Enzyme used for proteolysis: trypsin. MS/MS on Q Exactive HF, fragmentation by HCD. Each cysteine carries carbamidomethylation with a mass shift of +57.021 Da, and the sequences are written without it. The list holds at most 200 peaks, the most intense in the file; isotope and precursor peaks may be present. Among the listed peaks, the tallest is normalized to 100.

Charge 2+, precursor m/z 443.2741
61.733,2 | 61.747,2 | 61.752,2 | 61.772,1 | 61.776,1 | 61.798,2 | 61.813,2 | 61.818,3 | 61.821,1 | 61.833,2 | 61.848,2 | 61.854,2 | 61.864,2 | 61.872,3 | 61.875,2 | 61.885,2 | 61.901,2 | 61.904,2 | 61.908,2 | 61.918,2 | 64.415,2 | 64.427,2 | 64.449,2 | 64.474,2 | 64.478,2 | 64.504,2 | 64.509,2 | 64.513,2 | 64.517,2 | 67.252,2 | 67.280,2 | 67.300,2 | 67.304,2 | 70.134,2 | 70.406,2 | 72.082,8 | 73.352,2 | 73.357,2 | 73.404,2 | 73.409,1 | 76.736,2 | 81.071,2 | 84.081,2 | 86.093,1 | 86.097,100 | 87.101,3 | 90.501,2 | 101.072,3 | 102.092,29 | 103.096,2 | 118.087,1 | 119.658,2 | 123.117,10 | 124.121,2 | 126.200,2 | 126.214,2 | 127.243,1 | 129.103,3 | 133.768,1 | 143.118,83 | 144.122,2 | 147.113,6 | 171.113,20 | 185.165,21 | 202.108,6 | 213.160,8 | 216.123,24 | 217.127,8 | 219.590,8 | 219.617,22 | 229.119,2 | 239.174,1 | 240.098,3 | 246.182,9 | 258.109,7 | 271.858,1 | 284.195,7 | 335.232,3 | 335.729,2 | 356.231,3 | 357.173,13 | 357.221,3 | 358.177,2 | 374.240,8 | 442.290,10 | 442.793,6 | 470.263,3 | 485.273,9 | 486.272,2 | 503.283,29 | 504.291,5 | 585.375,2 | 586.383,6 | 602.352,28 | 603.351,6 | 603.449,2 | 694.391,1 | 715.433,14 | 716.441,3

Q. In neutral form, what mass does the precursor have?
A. Using (m/z − 1.00728) × 2, the mass is 884.534 Da.

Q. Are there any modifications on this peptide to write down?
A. No, there is none to report.

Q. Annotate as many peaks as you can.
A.
m/z 147.11: y1
m/z 246.18: y2
m/z 374.24: y3
m/z 503.28: y4
m/z 602.35: y5
m/z 715.43: y6
m/z 171.11: b2
m/z 284.20: b3
m/z 129.10: y1-H2O
m/z 356.23: y3-H2O
m/z 485.27: y4-H2O
m/z 143.12: a2
m/z 185.17: int(LV-CO)
m/z 213.16: int(LV)
m/z 229.12: int(VE)
m/z 240.10: int(EQ-H2O)
m/z 258.11: int(EQ)
m/z 470.26: int(LVEQ)
m/z 72.08: V immonium
m/z 84.08: K-NH3 immonium
m/z 86.10: L/I immonium
m/z 101.07: Q immonium
m/z 87.10: L/I immonium iso1
m/z 144.12: a2 iso1
m/z 486.27: y4-H2O iso1
m/z 603.35: y5 iso1
m/z 716.44: y6 iso1

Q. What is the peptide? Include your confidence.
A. GLLVEQVK, near certain

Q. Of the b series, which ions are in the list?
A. b2 and b3.

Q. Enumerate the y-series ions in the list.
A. y1, y2, y3, y4, y5 and y6.

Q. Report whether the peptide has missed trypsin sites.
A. None.